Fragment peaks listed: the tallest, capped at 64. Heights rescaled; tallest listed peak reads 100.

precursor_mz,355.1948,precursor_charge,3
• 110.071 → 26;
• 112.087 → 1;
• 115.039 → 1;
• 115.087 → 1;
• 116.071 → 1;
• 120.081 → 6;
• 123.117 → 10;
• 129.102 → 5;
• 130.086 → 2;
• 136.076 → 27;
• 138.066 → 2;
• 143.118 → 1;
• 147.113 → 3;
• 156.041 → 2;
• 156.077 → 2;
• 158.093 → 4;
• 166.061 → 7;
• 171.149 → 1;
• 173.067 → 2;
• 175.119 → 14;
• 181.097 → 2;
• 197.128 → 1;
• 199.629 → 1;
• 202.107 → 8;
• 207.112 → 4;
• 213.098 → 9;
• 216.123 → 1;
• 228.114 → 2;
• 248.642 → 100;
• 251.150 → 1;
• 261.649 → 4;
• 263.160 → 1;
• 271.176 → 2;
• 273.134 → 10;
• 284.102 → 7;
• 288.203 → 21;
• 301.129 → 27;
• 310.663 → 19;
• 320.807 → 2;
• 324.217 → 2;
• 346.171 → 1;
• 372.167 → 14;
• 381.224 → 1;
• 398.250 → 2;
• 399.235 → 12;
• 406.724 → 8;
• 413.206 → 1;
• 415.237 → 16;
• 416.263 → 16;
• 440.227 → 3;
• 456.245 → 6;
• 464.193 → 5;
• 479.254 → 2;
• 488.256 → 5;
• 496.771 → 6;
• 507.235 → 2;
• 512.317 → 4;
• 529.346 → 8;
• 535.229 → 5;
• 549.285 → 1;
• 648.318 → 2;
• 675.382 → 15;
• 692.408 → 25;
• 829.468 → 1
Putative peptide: AYHYLQLR, probability 0.99
Calculated monoisotopic mass: 1062.5611 Da
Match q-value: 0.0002
Protein: Cytochrome c oxidase assembly protein COX14 (Cox14, Q5XFV8)
Neutral mass: 1062.563 Da
Marked peaks: [(136.076, "imm. Y"), (301.129, "YH internal"), (110.071, "imm. H"), (692.408, "y5"), (288.203, "y2"), (416.263, "y3"), (415.237, "y6²⁺"), (675.382, "y5-NH3"), (175.119, "y1"), (372.167, "b3"), (399.235, "y3-NH3"), (273.134, "YH-CO internal"), (406.724, "y6-NH3²⁺"), (529.346, "y4"), (496.771, "y7²⁺"), (488.256, "y7-NH3²⁺"), (464.193, "YHY internal"), (535.229, "b4"), (512.317, "y4-NH3"), (207.112, "a2"), (158.093, "y1-NH3"), (648.318, "b5"), (507.235, "a4"), (271.176, "y2-NH3"), (398.250, "y3-H2O"), (829.468, "y6"), (112.087, "imm. R-NH3")]

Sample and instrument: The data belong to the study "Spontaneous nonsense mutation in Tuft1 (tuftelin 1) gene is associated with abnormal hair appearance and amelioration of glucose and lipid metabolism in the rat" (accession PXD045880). Derived from Rattus norvegicus. Recorded for this sample: strain: BXH6 recombinant inbred; material: liver; genotype: wild type. The proteins underwent trypsin digestion. Spectra were recorded on Orbitrap Exploris 480 using HCD fragmentation.